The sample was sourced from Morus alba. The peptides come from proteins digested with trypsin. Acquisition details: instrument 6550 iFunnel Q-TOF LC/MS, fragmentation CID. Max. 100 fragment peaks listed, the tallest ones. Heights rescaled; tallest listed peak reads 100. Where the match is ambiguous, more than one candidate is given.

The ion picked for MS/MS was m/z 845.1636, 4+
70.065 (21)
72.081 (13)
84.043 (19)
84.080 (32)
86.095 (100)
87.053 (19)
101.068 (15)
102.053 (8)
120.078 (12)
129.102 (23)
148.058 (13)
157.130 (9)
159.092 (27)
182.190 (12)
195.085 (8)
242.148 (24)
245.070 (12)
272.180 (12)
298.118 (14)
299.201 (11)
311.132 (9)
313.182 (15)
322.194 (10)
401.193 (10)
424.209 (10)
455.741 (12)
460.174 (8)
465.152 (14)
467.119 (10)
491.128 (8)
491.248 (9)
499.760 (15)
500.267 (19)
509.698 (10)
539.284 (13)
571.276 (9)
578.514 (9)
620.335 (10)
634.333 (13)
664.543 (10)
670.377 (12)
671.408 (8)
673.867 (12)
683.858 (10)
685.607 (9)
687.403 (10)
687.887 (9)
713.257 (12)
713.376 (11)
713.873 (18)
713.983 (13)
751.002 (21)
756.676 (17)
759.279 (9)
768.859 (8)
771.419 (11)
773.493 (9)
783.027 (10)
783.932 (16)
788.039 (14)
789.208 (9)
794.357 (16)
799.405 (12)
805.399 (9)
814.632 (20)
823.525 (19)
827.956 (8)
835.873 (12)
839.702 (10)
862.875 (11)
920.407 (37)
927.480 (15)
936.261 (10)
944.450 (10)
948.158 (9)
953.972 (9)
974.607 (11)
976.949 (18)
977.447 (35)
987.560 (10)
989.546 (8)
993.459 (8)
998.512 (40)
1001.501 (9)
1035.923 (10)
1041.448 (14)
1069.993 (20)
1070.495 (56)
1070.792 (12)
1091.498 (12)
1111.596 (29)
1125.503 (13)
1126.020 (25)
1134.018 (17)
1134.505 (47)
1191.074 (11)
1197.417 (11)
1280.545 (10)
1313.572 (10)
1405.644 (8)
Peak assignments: 1041.45 = y8 | 920.41 = y16²⁺ | 976.95 = y17²⁺ +L | 1069.99 = y18²⁺ +W | 1134.02 = y19²⁺ +Q | 670.38 = b6 | 799.41 = b7 +E | 927.48 = b8 +Q | 998.51 = b9 +A | 499.76 = b9²⁺ | 1111.60 = b10 +I | 620.34 = b11²⁺ +Q | 713.38 = b12²⁺ +W | 129.10 = y1-H2O | 768.86 = y13-NH3²⁺ | 1125.50 = y19-NH3²⁺ | 539.28 = b5-H2O | 491.25 = b9-NH3²⁺ | 84.08 = K-NH3 immonium | 86.10 = L/I immonium | 120.08 = F immonium | 159.09 = W immonium | 713.87 = b12²⁺ iso1 | 977.45 = y17²⁺ iso1
Ranked matches: {"KIEDAIEQAIQWLDGNQLAEADEFEDKMK": "90%"}
Modifications: none
Elemental formula: C147H229N37O52S
Calculated monoisotopic mass: 3376.6133 Da
Precursor mass error: +3.5 ppm
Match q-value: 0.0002
Source protein: Heat shock cognate 70 kDa protein (L484_025201, W9RUB0)
Observed mass: 3376.625 Da
Stretches of unproven order: K1-I6, D14-A21, D22-K29